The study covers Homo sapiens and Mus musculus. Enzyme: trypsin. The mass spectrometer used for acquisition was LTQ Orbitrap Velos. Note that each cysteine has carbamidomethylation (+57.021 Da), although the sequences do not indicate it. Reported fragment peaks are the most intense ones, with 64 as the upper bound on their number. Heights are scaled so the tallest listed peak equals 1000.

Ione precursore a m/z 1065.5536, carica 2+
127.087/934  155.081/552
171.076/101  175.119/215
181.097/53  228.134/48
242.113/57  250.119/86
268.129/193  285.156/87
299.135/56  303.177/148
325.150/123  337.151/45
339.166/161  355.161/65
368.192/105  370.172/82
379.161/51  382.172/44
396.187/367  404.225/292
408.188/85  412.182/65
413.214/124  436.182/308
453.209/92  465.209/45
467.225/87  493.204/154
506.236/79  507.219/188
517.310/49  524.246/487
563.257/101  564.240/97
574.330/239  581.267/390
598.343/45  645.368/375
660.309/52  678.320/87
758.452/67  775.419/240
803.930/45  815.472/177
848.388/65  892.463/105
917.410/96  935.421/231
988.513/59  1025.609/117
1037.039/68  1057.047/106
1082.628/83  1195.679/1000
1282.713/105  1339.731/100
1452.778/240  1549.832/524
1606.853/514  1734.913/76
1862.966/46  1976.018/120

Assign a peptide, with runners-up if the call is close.
GPP(ox)GAQGPP(ox)GSP(ox)GPLGIAGLTGAR
Confidence in the match: 90%
Close rivals: nothing close

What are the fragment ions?
175.119 -> y1 +R, 303.177 -> y3 +GA, 404.225 -> y4 +T, 517.310 -> y5 +L, 574.330 -> y6 +G, 645.368 -> y7 +A, 758.452 -> y8 +I, 815.472 -> y9 +G, 1025.609 -> y11 +PL, 1082.628 -> y12 +G, 1195.679 -> y13 +P(ox), 598.343 -> y13^2, 1282.713 -> y14 +S, 1339.731 -> y15 +G, 1452.778 -> y16 +P(ox), 1549.832 -> y17 +P, 775.419 -> y17^2, 1606.853 -> y18 +G, 803.930 -> y18^2, 1734.913 -> y19 +Q, 1862.966 -> y21 +GA, 1976.018 -> y22 +P(ox), 988.513 -> y22^2, 1037.039 -> y23^2 +P, 155.081 -> b2 +GP, 268.129 -> b3 +P(ox), 325.150 -> b4 +G, 396.187 -> b5 +A, 524.246 -> b6 +Q, 581.267 -> b7 +G, 678.320 -> b8 +P, 848.388 -> b10 +P(ox)G, 935.421 -> b11 +S, 250.119 -> b3-18, 506.236 -> b6-18, 507.219 -> b6-17, 563.257 -> b7-18, 564.240 -> b7-17, 660.309 -> b8-18, 917.410 -> b11-18, 127.087 -> a2, 368.192 -> a5, 171.076 -> internal-P(ox)G, 242.113 -> internal-P(ox)GA, 339.166 -> internal-PP(ox)GA, 355.161 -> internal-PP(ox)GS, 370.172 -> internal-P(ox)GAQ, 467.225 -> internal-PP(ox)GAQ